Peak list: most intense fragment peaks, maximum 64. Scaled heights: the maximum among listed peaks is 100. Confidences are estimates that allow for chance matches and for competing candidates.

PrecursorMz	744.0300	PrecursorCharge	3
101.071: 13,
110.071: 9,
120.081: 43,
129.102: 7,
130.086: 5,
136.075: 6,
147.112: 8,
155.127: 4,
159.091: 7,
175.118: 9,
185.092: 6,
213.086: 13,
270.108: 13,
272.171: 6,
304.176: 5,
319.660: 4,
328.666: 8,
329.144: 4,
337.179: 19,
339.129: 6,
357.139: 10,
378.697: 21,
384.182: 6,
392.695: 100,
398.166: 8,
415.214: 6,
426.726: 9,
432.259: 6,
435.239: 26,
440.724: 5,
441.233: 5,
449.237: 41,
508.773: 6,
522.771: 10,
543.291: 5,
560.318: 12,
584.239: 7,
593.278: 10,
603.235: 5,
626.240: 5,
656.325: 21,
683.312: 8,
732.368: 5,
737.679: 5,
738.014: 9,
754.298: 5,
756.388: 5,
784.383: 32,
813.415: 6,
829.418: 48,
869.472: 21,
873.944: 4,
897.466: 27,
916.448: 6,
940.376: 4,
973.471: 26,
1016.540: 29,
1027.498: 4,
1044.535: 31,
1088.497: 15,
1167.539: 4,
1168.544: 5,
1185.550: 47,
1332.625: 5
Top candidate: FRHSQQLFPDGSPGDQWVK isolated at M+1
Confidence in the match: 90%
Chemical formula: C101H145N29O29
Explained intensity: 81%
Backbone bonds with an ion: 14 of 18
From protein: m7GpppN-mRNA hydrolase (DCP2, Q8IU60)
Protein's organism: Homo sapiens
Residues the ladder does not order: F1-R2, S4-Q5, G14-D15, W17-V18
Peak annotations:
101.071: 13 <immonium Q>,
110.071: 9 <immonium H>,
120.081: 43 <immonium F>,
129.102: 7 <y1-H2O+>,
130.086: 5 <y1-NH3+>,
136.075: 6 <unassigned>,
147.112: 8 <y1+>,
155.127: 4 <unassigned>,
159.091: 7 <immonium W>,
175.118: 9 <unassigned>,
185.092: 6 <internal SP>,
213.086: 13 <internal PD>,
270.108: 13 <internal PDG>,
272.171: 6 <unassigned>,
304.176: 5 <b2+>,
319.660: 4 <b5-H2O++>,
328.666: 8 <b5++>,
329.144: 4 <unassigned>,
337.179: 19 <unassigned>,
339.129: 6 <unassigned>,
357.139: 10 <internal PDGS>,
378.697: 21 <unassigned>,
384.182: 6 <b6-NH3++>,
392.695: 100 <b6++>,
398.166: 8 <internal PGDQ>,
415.214: 6 <y7++>,
426.726: 9 <unassigned>,
432.259: 6 <y3+>,
435.239: 26 <unassigned>,
440.724: 5 <b7-NH3++>,
441.233: 5 <b3+>,
449.237: 41 <b7++>,
508.773: 6 <unassigned>,
522.771: 10 <b8++>,
543.291: 5 <y4-NH3+>,
560.318: 12 <y4+>,
584.239: 7 <unassigned>,
593.278: 10 <y11++>,
603.235: 5 <unassigned>,
626.240: 5 <unassigned>,
656.325: 21 <b5+>,
683.312: 8 <internal PGDQWV>,
732.368: 5 <y6+>,
737.679: 5 <unassigned>,
738.014: 9 <unassigned>,
754.298: 5 <unassigned>,
756.388: 5 <a6+>,
784.383: 32 <b6+>,
813.415: 6 <unassigned>,
829.418: 48 <y7+>,
869.472: 21 <a7+>,
873.944: 4 <unassigned>,
897.466: 27 <b7+>,
916.448: 6 <y8+>,
940.376: 4 <unassigned>,
973.471: 26 <y9+>,
1016.540: 29 <a8+>,
1027.498: 4 <unassigned>,
1044.535: 31 <b8+>,
1088.497: 15 <y10+>,
1167.539: 4 <y11-H2O+>,
1168.544: 5 <y11-H2O+ isotope>,
1185.550: 47 <y11+>,
1332.625: 5 <y12+>

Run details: The sample under study is from Homo sapiens. Conditions of this sample: strain: HEK293; material: cells; extract: total proteome; method: SILAC labelling; fraction: 05. Proteolysis: trypsin. For these spectra the fragmentation method was HCD.